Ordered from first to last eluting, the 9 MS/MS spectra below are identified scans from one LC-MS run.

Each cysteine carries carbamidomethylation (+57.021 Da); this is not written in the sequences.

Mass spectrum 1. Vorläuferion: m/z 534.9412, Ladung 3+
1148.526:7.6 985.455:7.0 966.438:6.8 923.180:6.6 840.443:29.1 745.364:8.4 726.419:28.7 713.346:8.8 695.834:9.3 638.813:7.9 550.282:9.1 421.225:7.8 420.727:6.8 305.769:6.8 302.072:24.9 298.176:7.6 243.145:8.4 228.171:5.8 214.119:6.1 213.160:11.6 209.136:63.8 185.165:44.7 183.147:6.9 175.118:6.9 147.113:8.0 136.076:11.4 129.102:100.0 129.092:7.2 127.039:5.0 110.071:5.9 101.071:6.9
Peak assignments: y1 +K 147.113; y6 550.282; y7 +Y 713.346; y10 +GSQ 985.455; y11 +Y 1148.526; y12 2+ +K 638.813; y13 2+ +N 695.834; y14 2+ +V 745.364; b2 +IV 213.160; y1-H2O 129.102; a2 185.165; immonium Q 101.071; immonium Y 136.076
Proposed peptide: IVNKYGSQYGTSASK (prob. 99%)
PTMs: none | Error: -2.0 ppm | Matched intensity: 50% | Precursor neutral mass: 1601.802 Da

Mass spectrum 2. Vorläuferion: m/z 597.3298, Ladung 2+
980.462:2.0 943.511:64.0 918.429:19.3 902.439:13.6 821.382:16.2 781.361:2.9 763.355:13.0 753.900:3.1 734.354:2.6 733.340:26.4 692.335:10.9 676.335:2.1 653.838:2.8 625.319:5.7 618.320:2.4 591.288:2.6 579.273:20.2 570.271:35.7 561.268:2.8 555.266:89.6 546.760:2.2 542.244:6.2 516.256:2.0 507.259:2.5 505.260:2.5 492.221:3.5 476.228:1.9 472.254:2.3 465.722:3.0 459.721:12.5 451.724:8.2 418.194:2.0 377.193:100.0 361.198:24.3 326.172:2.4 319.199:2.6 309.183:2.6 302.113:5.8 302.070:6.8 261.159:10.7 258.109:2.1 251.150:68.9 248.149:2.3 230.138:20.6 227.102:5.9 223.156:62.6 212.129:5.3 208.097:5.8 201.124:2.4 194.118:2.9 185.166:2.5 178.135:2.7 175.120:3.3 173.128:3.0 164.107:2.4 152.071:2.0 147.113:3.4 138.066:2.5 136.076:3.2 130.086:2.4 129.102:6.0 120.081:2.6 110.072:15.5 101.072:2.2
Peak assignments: y1 +K 147.113; y3 +AT 319.199; y5 +AD 505.260; y9 943.511; y9 2+ 472.254; b2 +HL 251.150; y1-H2O 129.102; y1-NH3 130.086; a2 223.156; int(ADA) 258.109; int(PEV) 326.172; int(PEVIAD) 625.319; immonium H 110.072
Proposed peptide: HLPEVIADATK (prob. 90%)
PTMs: none | Error: -0.1 ppm | Matched intensity: 31% | Precursor neutral mass: 1192.645 Da

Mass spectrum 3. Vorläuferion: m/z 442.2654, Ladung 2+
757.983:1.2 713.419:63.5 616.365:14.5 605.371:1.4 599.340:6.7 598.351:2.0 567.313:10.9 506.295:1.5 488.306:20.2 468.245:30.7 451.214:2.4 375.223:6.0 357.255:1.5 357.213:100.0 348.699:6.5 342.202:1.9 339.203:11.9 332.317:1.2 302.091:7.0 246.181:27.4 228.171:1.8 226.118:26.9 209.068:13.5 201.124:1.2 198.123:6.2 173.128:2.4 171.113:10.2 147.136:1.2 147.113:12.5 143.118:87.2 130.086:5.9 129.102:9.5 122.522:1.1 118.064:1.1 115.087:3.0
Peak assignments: y1 +K 147.113; y2 +V 246.181; y3 +E 375.223; y4 +I 488.306; y5 +Q 616.365; y6 +P 713.419; y6 2+ 357.213; b2 +GI 171.113; y1-H2O 129.102; y1-NH3 130.086; y2-H2O 228.171; y5-H2O 598.351; y5-NH3 599.340; y6-NH3 2+ 348.699; a2 143.118; int(PQ-CO) 198.123; int(PQ) 226.118; int(IPQ) 339.203; int(IEV) 342.202; int(PQIE) 468.245; int(PQIEV) 567.313
Proposed peptide: GIPQIEVK (prob. 99%)
PTMs: none | Error: -1.4 ppm | Matched intensity: 92% | Precursor neutral mass: 882.516 Da

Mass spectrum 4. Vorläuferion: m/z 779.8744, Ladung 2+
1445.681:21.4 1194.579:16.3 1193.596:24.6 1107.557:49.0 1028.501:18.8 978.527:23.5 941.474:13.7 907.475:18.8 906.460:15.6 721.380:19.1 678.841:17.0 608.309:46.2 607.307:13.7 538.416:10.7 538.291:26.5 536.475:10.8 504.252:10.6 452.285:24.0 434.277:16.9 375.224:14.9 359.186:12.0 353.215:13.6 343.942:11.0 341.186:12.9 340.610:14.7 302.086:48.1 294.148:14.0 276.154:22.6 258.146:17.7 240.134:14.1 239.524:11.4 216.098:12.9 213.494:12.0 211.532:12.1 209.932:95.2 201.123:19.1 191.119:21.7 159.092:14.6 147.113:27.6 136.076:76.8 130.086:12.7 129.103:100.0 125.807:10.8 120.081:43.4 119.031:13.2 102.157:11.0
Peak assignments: y1 +K 147.113; y2 +M[Oxidation] 294.148; y5 +SQV 608.309; y6 +L 721.380; y8 +GY 941.474; y9 +S 1028.501; y14 1445.681; b2 +IS 201.123; b3 +G 258.146; b4 +T 359.186; y1-H2O 129.103; y1-NH3 130.086; y4-NH3 504.252; b3-H2O 240.134; b4-H2O 341.186; int(GTG) 216.098; immonium Y 136.076
Proposed peptide: ISGTGDSGYLSQVM[Oxidation]K (prob. 99%)
PTMs: oxidation on M14 | Error: -0.1 ppm | Matched intensity: 41% | Precursor neutral mass: 1557.734 Da

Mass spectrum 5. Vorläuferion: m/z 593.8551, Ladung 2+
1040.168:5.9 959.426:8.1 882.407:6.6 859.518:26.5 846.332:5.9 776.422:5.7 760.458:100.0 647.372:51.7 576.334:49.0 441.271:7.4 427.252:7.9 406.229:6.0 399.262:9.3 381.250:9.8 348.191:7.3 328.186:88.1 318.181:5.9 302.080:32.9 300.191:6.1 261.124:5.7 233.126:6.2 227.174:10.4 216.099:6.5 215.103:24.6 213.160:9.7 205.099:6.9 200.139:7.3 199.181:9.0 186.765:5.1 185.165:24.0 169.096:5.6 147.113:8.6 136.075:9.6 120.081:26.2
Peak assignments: y1 +K 147.113; y4 +SAT 406.229; y6 +GL 576.334; y7 +A 647.372; y8 +L 760.458; y9 +V 859.518; b2 +VD 215.103; b3 +L 328.186; b4 +V 427.252; a3 300.191; a4 399.262; int(LV-CO) 185.165; int(LV) 213.160; int(DLVL) 441.271
Proposed peptide: VDLVLAGLSATK (prob. 99%)
PTMs: none | Error: -1.0 ppm | Matched intensity: 69% | Precursor neutral mass: 1185.696 Da

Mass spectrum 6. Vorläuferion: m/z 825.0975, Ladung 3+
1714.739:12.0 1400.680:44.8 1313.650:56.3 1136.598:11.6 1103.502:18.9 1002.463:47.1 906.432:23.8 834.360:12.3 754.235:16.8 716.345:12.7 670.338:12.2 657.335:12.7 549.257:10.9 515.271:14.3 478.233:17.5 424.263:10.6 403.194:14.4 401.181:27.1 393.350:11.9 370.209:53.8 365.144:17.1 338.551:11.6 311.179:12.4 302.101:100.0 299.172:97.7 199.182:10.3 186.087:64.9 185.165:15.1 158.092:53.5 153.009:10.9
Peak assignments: y9 1002.463; y10 +T 1103.502; y12 +PI 1313.650; y13 +S 1400.680; b2 +NA 186.087; b3 +I 299.172; b4 +A 370.209; y4-NH3 478.233; y7-NH3 2+ 401.181; a2 158.092; int(SNY) 365.144
Proposed peptide: NAIAISNYLLSPITPSEHGYNAK (prob. 90%)
PTMs: none | Error: +2.3 ppm | Matched intensity: 60% | Precursor neutral mass: 2472.271 Da

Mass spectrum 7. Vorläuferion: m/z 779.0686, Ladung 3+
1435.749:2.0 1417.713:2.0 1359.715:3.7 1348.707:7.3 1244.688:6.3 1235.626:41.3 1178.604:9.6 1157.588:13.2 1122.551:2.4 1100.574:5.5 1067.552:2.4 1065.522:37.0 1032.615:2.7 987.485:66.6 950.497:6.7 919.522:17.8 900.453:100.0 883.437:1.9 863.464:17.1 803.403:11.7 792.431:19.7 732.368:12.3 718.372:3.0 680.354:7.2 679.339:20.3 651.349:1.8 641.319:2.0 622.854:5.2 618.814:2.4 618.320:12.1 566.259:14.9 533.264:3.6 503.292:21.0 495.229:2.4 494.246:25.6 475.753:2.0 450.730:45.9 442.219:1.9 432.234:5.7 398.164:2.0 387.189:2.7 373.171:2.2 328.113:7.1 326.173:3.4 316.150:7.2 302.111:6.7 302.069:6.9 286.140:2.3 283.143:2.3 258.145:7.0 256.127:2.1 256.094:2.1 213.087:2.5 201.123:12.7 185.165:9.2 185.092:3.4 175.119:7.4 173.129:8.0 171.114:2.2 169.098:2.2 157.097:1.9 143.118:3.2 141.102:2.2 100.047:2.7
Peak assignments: y1 +R 175.119; y5 503.292; y6 +D 618.320; y7 +N 732.368; y8 +A 803.403; y9 +P 900.453; y9 2+ 450.730; y10 +S 987.485; y10 2+ 494.246; y11 +I 1100.574; y12 +G 1157.588; b4 495.229; b5 +A 566.259; b6 +I 679.339; b7 +L 792.431; b8 +A 863.464; b8 2+ 432.234; b9 +S 950.497; b9 2+ 475.753; b10 +D 1065.522; b10 2+ 533.264; b11 +L 1178.604; b12 +G 1235.626; b13 +I 1348.707; b14 +S 1435.749; b14 2+ 718.372; y9-NH3 883.437; y9-NH3 2+ 442.219; b14-H2O 1417.713; a2 201.123; a6 651.349; int(PA-CO) 141.102; int(LG-CO) 143.118; int(SP-CO) 157.097; int(PA) 169.098; int(LG) 171.114; int(SP) 185.092; int(GIS) 258.145; int(DLG) 286.140; int(SDL) 316.150; int(SDLG) 373.171; int(LASD) 387.189; int(PAND) 398.164
Proposed peptide: DIEHAILASDLGISPANDGSAIR (prob. 99%)
PTMs: none | Error: +1.0 ppm | Matched intensity: 84% | Precursor neutral mass: 2334.184 Da

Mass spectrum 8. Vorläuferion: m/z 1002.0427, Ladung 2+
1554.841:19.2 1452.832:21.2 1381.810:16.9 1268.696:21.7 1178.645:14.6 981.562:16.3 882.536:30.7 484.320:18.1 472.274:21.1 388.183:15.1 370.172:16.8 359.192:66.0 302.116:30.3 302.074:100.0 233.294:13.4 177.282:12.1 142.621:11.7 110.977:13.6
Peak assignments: y3 +PDK 359.192; y4 +L 472.274; y8 882.536; y12 1268.696; y13 +L 1381.810; y14 +A 1452.832; b4 388.183; b4-H2O 370.172
Proposed peptide: NTTAYALTADVPSLILPDK (prob. 90%)
PTMs: none | Error: +4.3 ppm | Matched intensity: 46% | Precursor neutral mass: 2002.071 Da

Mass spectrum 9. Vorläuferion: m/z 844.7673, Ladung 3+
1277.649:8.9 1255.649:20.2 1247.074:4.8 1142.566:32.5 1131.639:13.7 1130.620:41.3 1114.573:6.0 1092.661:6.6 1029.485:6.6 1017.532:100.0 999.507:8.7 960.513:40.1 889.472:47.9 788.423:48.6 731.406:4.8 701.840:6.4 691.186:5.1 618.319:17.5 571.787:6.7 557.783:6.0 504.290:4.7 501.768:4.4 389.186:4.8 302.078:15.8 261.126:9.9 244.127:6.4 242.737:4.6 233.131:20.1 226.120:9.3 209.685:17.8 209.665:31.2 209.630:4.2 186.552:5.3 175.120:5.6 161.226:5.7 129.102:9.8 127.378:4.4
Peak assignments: y1 +R 175.120; y5 618.319; y6 +L 731.406; y7 +G 788.423; y8 +T 889.472; y9 +A 960.513; y10 +G 1017.532; y11 +I 1130.620; y12 +M[Oxidation] 1277.649; b2 +DK 244.127; b9 1029.485; b10 +L 1142.566; b10 2+ 571.787; b11 +I 1255.649; b12 2+ +M[Oxidation] 701.840; y10-H2O 999.507; b2-H2O 226.120; int(IM[Oxidation]-CO) 233.131; int(IM[Oxidation]) 261.126; int(M[Oxidation]IGA) 389.186
Proposed peptide: DKPTELETDLIM[Oxidation]IGATGLNTVER (prob. 99%)
PTMs: oxidation on M12 | Error: +0.5 ppm | Matched intensity: 75% | Precursor neutral mass: 2531.280 Da

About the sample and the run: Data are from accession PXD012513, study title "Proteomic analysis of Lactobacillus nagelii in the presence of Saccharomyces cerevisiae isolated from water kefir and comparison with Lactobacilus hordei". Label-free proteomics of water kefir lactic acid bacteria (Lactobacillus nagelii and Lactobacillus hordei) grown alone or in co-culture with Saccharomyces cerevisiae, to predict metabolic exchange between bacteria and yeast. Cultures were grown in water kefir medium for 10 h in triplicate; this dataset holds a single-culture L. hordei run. Cultures TCA-precipitated, acetone washed, urea lysis with glass-bead disruption, DTT reduction, chloroacetamide alkylation, trypsin digestion, C18 desalting; nanoLC C18 120 min gradient on Q Exactive HF, data-dependent HCD, label-free. Sample details: organism: Liquorilactobacillus hordei; strain: TMW 1.1822; material: whole culture cells; treatment: none (single culture); time: 10 hour; medium: water kefir medium. Proteins were subjected to digestion with trypsin. The fragmentation method was HCD, and the measurements were made on Q Exactive HF.